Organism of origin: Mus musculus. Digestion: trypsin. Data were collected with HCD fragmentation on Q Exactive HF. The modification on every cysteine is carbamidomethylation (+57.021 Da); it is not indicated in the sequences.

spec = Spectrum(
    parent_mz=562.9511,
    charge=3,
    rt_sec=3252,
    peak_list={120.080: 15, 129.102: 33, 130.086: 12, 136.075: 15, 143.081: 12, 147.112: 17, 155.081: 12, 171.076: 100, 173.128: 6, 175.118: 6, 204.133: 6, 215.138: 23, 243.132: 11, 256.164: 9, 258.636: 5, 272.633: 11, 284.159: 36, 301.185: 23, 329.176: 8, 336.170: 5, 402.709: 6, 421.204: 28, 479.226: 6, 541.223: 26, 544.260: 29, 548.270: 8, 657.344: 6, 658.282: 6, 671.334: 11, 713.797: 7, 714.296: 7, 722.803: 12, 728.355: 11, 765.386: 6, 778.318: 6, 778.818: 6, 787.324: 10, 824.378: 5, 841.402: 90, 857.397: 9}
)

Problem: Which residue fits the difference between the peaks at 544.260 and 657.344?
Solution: It works out to 113.084, which fits leucine or isoleucine (L/I) (residue mass 113.084).

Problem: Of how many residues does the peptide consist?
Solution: A total of 13 residues.

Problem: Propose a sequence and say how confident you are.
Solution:
  RSYHIFYQIMSNK (firm)

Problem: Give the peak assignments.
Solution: y(1) = 147.112, y(4) = 479.226, b(4) = 544.260, b(4)++ = 272.633, b(5) = 657.344, b(5)++ = 329.176, b(6)++ = 402.709, b(8)++ = 548.270, y(1)-H2O = 129.102, y(1)-NH3 = 130.086, Imm-F = 120.080, Imm-Y = 136.075

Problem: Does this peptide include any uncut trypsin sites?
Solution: Yes, 1: after R1.

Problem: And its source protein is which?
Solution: Myosin-4 (Myh4, Q5SX39), residues 284 to 296; number of other genes with the same peptide: 2.